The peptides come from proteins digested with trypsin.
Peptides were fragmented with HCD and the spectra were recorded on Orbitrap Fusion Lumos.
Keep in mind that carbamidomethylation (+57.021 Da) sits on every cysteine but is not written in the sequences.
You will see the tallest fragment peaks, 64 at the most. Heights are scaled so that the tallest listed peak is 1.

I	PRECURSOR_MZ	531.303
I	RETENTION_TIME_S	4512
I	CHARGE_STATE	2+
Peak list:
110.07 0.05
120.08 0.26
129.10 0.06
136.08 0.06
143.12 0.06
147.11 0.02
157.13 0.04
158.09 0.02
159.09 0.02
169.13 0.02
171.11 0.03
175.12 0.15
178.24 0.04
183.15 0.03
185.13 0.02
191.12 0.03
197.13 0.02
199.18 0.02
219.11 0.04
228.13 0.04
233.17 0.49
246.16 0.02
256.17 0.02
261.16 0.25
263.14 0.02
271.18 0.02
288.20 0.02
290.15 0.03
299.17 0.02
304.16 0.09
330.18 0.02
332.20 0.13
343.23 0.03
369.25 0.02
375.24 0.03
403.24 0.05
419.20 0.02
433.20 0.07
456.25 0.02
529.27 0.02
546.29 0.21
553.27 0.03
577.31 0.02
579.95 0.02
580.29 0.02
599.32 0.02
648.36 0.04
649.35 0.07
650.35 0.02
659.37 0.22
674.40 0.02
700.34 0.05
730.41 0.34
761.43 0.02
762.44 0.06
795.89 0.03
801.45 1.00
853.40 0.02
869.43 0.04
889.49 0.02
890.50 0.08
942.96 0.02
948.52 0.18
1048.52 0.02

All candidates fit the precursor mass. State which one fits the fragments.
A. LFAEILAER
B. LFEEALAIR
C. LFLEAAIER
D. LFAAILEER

D, namely LFAAILEER.

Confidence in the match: 0.99
Fragment assignments: 120.08 -> imm F, 157.13 -> internal AI-CO, 158.09 -> y1-NH3, 175.12 -> y1, 185.13 -> internal AI, 191.12 -> internal FA-CO, 219.11 -> internal FA, 233.17 -> a2, 256.17 -> internal AAI, 261.16 -> b2, 290.15 -> internal FAA, 304.16 -> y2, 332.20 -> b3, 369.25 -> internal AAIL, 375.24 -> a4, 403.24 -> b4, 433.20 -> y3, 529.27 -> y4-NH3, 546.29 -> y4, 659.37 -> y5, 730.41 -> y6, 801.45 -> y7, 948.52 -> y8
Likely co-fragmented peptide: GIGAIATIMGR (2+), giving 171.11 -> b2, 228.13 -> b3, 299.17 -> b4, 577.31 -> y5, 761.43 -> y7, 889.49 -> y9